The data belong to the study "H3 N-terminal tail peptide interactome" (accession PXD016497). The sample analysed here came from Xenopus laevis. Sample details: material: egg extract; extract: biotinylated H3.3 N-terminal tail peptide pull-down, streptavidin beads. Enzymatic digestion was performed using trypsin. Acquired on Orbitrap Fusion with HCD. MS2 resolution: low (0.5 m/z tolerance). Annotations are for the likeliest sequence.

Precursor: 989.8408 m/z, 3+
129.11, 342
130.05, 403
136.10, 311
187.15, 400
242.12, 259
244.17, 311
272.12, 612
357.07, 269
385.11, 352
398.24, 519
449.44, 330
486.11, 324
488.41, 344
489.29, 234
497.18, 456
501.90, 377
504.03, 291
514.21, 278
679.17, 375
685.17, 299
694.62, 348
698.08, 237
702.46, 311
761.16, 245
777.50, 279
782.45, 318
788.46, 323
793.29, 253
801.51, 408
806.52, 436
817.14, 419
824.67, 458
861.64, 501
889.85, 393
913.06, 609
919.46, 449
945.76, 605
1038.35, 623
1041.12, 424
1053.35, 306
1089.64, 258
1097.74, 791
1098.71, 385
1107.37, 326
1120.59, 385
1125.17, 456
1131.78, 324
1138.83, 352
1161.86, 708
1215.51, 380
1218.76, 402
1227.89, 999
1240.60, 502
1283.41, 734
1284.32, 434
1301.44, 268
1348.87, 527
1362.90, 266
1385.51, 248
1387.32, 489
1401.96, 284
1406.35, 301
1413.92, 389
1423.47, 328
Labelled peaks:
- a3, 244.17
- b3, 272.12
- a4, 357.07
- b4, 385.11
- y4, 488.41
- b5, 514.21
- y6-17 or b12(2+), 685.17
- y18(3+) or y12(2+), 694.62
- y6, 702.46
- y7, 817.14
- y16(2+), 919.46
- y18(2+), 1041.12
- y19(2+), 1097.74
- y20(2+), 1161.86
- y21(2+), 1227.89
- b22(2+), 1240.60
- y23(2+), 1348.87
- b25-18(2+), 1401.96
Proposed peptide: AAELEMELNEHTLVIDTLKDVDQGRK (99%)
Mods: none; Elemental formula: C126H211N35O45S; Theoretical neutral mass: 2966.5019 Da; Precursor error: -0.4 ppm; Intensity explained: 32%; Protein: Prefoldin subunit 2 (LOC108700410, A0A1L8F506); Location: 62-87; Order taken from the database: A1-E3, N9-E10, H11-K19, V21-D22, Q23-K26